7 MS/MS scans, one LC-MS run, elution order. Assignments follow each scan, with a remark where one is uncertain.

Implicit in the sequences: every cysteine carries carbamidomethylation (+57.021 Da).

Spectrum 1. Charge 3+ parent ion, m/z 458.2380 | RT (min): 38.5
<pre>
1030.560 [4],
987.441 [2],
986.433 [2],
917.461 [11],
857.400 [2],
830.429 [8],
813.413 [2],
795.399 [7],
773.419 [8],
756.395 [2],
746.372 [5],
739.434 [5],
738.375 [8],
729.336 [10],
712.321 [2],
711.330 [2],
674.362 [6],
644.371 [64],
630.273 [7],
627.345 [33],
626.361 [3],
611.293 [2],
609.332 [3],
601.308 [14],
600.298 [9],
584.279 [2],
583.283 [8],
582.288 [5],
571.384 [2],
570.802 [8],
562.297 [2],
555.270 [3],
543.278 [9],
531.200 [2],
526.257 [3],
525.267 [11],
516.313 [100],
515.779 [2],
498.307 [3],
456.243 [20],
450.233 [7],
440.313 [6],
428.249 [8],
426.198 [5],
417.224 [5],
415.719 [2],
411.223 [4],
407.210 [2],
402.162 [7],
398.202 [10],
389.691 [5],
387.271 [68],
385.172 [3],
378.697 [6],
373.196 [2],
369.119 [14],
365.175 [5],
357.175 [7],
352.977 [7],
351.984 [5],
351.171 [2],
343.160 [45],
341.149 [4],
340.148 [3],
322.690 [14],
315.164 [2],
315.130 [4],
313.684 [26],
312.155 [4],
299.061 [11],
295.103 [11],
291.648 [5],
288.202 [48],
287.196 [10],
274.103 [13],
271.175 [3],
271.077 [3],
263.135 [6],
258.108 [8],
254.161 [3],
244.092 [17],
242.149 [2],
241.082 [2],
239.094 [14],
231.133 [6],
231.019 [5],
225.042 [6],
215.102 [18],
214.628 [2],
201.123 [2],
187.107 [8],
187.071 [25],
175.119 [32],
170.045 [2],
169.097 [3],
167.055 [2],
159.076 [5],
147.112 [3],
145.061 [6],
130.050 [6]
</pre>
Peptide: VDQLSGEQEVLR - 99%
Labelled peaks:
175.119: y1
288.202: y2
387.271: y3
516.313: y4
644.371: y5
322.690: y5++
773.419: y6
830.429: y7
415.719: y7++
917.461: y8
1030.560: y9
515.779: y9++
215.102: b2
343.160: b3
456.243: b4
543.278: b5
600.298: b6
729.336: b7
857.400: b8
986.433: b9
271.175: y2-NH3
498.307: y4-H2O
626.361: y5-H2O
627.345: y5-NH3
313.684: y5-H2O++
378.697: y6-NH3++
813.413: y7-NH3
407.210: y7-NH3++
450.233: y8-H2O++
570.802: y10-H2O++
525.267: b5-H2O
582.288: b6-H2O
711.330: b7-H2O
187.107: a2
315.164: a3
428.249: a4
145.061: int SG
159.076: int GE-CO
187.071: int GE
201.123: int LS
242.149: int QL
244.092: int DQ
258.108: int EQ
274.103: int SGE
315.130: int GEQ
357.175: int DQL
402.162: int SGEQ
987.441: b9 isotope

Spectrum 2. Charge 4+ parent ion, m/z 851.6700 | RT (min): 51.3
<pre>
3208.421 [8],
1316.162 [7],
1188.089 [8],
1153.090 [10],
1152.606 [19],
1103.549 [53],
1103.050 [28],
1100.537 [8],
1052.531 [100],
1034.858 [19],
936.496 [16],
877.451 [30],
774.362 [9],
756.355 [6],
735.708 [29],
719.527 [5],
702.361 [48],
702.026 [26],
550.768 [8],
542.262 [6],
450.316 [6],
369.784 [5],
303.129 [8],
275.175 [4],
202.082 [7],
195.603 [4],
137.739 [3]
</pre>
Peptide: SNTPTSSVPSAAVTPLN[Deamidated]ESLQPLGDYGVGSKNSK - 25%; alternatively SNTPTSSVPSAAVTPLNESLQPLGDYGVGSKN[Deamidated]SK - 20%; alternatively SNTPTSSVPSAAVTPLNESLQ[Deamidated]PLGDYGVGSKNSK - 15%
Labelled peaks for the first candidate:
1052.531: y20++
702.026: y20+++
1103.050: y21++
735.708: y21+++
1152.606: y22++
1188.089: y23++
877.451: y26+++
202.082: b2
303.129: b3
774.362: b8
1100.537: b12
756.355: b8-H2O
702.361: y20+++ isotope
1103.549: y21++ isotope

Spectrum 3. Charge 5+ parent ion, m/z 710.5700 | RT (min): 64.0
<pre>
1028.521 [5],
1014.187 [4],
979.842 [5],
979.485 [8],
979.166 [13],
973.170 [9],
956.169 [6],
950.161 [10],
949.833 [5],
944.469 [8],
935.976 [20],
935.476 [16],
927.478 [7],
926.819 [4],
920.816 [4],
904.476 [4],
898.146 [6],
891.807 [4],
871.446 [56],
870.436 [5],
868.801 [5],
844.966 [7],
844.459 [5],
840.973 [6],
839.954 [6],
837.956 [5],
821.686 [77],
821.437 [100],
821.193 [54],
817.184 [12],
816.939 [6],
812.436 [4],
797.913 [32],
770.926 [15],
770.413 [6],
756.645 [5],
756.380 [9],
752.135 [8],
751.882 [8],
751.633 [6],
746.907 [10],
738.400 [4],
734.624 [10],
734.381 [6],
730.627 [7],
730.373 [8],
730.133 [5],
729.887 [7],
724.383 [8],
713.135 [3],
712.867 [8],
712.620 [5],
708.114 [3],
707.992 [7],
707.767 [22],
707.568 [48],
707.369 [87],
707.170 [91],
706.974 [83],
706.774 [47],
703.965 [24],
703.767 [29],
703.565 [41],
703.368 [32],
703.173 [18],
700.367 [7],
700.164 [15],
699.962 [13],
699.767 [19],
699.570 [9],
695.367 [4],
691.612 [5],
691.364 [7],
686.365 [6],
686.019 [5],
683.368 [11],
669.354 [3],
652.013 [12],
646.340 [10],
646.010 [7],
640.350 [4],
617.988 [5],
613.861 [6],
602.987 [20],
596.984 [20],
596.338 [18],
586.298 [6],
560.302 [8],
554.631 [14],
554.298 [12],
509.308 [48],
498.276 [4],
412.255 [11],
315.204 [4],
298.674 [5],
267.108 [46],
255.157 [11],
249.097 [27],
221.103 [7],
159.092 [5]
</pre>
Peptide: EHPSVQEKKKSTIWQFFSRLFSSSSSPPPAK selected as M+1 - 90%
Labelled peaks:
315.204: y3
412.255: y4
509.308: y5
255.157: y5++
596.338: y6
298.674: y6++
683.368: y7
770.413: y8
944.469: y10
724.383: y14++
797.913: y15++
871.446: y16++
1028.521: y18++
686.019: y18+++
267.108: b2
746.907: b13++
498.276: b13+++
839.954: b14++
560.302: b14+++
602.987: b15+++
652.013: b16+++
868.801: b21+++
926.819: b23+++
249.097: b2-H2O
738.400: b13-NH3++
706.774: precursor-H2O^5
706.974: precursor-NH3^5
669.354: int PSVQEK
159.092: Imm-W
707.170: precursor-NH3^5 isotope
707.369: precursor-NH3^5 2nd isotope
707.568: precursor-NH3^5 3rd isotope

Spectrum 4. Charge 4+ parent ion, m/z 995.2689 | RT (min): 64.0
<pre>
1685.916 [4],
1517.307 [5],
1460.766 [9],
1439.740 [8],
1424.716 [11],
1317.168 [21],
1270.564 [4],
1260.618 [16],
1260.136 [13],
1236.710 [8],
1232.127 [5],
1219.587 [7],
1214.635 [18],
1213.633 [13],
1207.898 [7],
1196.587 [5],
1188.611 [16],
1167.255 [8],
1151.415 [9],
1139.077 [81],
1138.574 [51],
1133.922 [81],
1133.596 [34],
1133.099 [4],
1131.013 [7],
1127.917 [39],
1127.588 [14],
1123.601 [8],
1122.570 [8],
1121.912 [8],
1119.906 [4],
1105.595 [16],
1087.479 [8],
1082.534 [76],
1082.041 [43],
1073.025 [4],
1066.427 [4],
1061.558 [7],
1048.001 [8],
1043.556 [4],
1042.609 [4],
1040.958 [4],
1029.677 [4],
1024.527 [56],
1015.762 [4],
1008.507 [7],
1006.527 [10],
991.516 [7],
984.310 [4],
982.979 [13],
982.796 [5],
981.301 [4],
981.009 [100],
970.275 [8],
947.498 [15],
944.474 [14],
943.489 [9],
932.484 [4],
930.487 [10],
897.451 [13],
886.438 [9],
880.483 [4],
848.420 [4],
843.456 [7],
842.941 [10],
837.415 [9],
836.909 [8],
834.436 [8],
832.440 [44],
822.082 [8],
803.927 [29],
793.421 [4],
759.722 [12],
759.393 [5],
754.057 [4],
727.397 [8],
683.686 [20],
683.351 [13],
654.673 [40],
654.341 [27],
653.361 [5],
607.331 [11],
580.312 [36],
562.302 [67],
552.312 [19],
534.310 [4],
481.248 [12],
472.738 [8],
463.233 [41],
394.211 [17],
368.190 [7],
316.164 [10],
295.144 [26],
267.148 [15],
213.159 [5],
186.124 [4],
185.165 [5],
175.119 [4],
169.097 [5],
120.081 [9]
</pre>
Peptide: FFVSVPGNVLATLNGSVLDSPAEGPGPAAPASEVEGQKLR - 90%
Labelled peaks:
175.119: y1
1213.633: y11
607.331: y11++
803.927: y16++
832.440: y17++
932.484: y19++
981.009: y20++
654.341: y20+++
1024.527: y21++
683.351: y21+++
1082.041: y22++
1138.574: y23++
759.393: y23+++
1260.136: y26++
1317.168: y27++
1133.596: y35+++
295.144: b2
394.211: b3
481.248: b4
580.312: b5
848.420: b8
947.498: b9
1073.025: y22-H2O++
463.233: b4-H2O
562.302: b5-H2O
930.487: b9-NH3
1043.556: b10-NH3
1214.635: b12-H2O
1685.916: b17-NH3
267.148: a2
169.097: int PA
185.165: int VL-CO
213.159: int VL
368.190: int VPGN
552.312: int PGNVLA
120.081: Imm-F
654.673: y20+++ isotope
683.686: y21+++ isotope
759.722: y23+++ isotope
1082.534: y22++ isotope
1133.922: y35+++ isotope
1139.077: y23++ isotope

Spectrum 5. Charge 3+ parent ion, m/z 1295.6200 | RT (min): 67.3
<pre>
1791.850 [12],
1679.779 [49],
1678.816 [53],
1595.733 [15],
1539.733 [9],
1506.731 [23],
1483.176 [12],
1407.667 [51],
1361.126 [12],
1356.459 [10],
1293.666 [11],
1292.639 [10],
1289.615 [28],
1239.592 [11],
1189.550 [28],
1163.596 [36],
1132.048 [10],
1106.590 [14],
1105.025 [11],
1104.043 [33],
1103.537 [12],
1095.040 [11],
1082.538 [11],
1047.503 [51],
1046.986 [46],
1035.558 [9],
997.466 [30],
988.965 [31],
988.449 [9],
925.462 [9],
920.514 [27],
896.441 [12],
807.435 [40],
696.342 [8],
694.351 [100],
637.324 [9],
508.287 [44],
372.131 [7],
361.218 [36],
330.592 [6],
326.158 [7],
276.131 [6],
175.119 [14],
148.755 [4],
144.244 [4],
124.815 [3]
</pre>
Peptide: AFGINTDSLYHELSTAGSEVIGDVDEGADLLGEFSVR selected as M+1 - 90%
Labelled peaks:
175.119: y1
361.218: y3
508.287: y4
637.324: y5
694.351: y6
807.435: y7
920.514: y8
1035.558: y9
1106.590: y10
1163.596: y11
1292.639: y12
1407.667: y13
1506.731: y14
1678.816: y16
1791.850: y17
896.441: y17++
1082.538: y21++
1539.733: y29++
276.131: b3
997.466: b19++
1046.986: b20++
1103.537: b21++
1132.048: b22++
1189.550: b23++
1361.126: b26++
1595.733: b31++
988.449: b19-H2O++
988.965: b19-NH3++
1095.040: b21-NH3++
1679.779: b33-H2O++
1289.615: precursor-NH3+++
1104.043: b21++ isotope

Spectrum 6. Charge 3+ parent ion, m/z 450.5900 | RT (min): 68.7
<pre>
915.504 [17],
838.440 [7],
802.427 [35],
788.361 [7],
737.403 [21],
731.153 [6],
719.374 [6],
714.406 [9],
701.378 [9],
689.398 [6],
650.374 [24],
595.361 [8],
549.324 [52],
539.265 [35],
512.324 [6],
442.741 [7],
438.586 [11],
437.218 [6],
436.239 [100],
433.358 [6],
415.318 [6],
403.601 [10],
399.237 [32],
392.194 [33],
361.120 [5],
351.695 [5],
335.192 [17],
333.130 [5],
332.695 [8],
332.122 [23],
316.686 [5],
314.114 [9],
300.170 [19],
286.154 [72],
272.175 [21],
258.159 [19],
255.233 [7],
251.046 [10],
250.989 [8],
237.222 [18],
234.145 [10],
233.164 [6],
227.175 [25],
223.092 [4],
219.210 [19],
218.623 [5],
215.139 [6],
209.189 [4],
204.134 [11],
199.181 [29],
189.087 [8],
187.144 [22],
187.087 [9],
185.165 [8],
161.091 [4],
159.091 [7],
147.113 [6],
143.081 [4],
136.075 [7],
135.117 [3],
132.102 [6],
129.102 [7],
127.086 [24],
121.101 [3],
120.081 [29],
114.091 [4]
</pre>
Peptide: VWILTSTLTTSK - 90%
Labelled peaks:
147.113: y1
234.145: y2
335.192: y3
436.239: y4
218.623: y4++
549.324: y5
650.374: y6
737.403: y7
838.440: y8
286.154: b2
399.237: b3
512.324: b4
129.102: y1-H2O
316.686: y6-H2O++
595.361: b5-H2O
258.159: a2
159.091: Imm-W

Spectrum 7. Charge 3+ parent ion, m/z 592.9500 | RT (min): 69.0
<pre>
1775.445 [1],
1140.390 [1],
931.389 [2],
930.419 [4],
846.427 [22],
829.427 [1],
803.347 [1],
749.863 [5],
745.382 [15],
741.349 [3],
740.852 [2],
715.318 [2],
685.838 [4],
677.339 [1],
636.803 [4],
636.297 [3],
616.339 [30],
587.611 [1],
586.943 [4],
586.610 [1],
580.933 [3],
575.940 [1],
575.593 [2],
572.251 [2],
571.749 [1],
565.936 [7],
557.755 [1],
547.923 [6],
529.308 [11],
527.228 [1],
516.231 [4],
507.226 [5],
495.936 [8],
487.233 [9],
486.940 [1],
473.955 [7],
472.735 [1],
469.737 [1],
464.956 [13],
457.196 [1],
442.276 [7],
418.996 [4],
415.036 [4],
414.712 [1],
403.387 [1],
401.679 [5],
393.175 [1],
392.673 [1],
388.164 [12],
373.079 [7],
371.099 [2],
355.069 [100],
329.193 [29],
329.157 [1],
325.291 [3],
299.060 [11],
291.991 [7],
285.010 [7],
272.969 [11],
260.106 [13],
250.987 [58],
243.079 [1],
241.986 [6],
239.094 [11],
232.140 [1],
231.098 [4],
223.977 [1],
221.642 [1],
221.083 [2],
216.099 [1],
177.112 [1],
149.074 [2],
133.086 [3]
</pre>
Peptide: MQQVGGNSQTESSLPGR selected as M+1 - 90%
Labelled peaks:
232.140: y2
329.193: y3
442.276: y4
221.642: y4++
529.308: y5
616.339: y6
745.382: y7
846.427: y8
260.106: b2
388.164: b3
487.233: b4
715.318: b7
414.712: y8-H2O++
636.297: y13-H2O++
685.838: y14-H2O++
749.863: y15-H2O++
243.079: b2-NH3
527.228: b5-NH3
586.610: precursor-H2O+++
586.943: precursor-NH3+++
636.803: y13-H2O++ isotope

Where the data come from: The material is from Homo sapiens. The protease here was trypsin. The peptide ions were fragmented by HCD.